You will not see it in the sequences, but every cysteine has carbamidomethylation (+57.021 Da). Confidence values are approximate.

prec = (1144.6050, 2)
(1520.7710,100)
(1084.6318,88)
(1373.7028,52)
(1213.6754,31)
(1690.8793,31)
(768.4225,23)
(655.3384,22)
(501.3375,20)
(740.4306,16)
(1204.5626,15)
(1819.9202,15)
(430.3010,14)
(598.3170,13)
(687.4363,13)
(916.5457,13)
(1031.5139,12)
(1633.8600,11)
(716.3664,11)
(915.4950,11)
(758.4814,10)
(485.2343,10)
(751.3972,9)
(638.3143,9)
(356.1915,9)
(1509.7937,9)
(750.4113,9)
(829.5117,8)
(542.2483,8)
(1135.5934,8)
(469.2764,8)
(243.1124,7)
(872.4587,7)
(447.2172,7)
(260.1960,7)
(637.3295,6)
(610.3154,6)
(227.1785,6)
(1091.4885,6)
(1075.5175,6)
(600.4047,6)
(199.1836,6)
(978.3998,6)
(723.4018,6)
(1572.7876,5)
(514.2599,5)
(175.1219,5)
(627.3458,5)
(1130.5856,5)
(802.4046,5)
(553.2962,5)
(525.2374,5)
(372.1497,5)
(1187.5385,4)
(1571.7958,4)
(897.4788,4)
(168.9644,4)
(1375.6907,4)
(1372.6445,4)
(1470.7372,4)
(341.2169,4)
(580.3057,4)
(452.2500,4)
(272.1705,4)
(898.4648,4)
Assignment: LLGGQEGIFCEPASAASVAGLLK
Match confidence: 90%
Mods: only the fixed ones; Chemical formula: C101H166N26O32S; Theoretical neutral mass: 2287.1882 Da; Cleavages seen: 17 of 22; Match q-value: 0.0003; Precursor neutral mass: 2287.195 Da; Stretches of unproven order: P12-A13, G20-L21, L22-K23
Fragment annotation: {"260.1960": "y2", "341.2169": "b4", "356.1915": "internal LGGQ", "372.1497": "internal GGQE", "430.3010": "y4", "452.2500": "b5-17", "469.2764": "b5", "485.2343": "internal PASAAS", "501.3375": "y5", "580.3057": "b6-18", "598.3170": "b6", "600.4047": "y6", "627.3458": "a7", "637.3295": "b7-18", "638.3143": "b7-17", "655.3384": "b7", "687.4363": "y7", "740.4306": "a8", "750.4113": "b8-18", "751.3972": "b8-17", "758.4814": "y8", "768.4225": "b8", "829.5117": "y9", "897.4788": "b9-18", "898.4648": "b9-17", "915.4950": "b9", "916.5457": "y10", "1031.5139": "y21^2", "1075.5175": "b10", "1084.6318": "y12", "1135.5934": "parent-18^2", "1187.5385": "b11-17", "1204.5626": "b11", "1213.6754": "y13", "1372.6445": "b13", "1373.7028": "y14", "1520.7710": "y15", "1633.8600": "y16", "1690.8793": "y17", "1819.9202": "y18"}

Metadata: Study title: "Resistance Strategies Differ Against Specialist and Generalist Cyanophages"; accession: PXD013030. Sample details: organism: Synechococcus; treatment: cyanophage infection. Peptides were generated by digestion with trypsin. The instrument was Q Exactive, and the fragmentation method was HCD.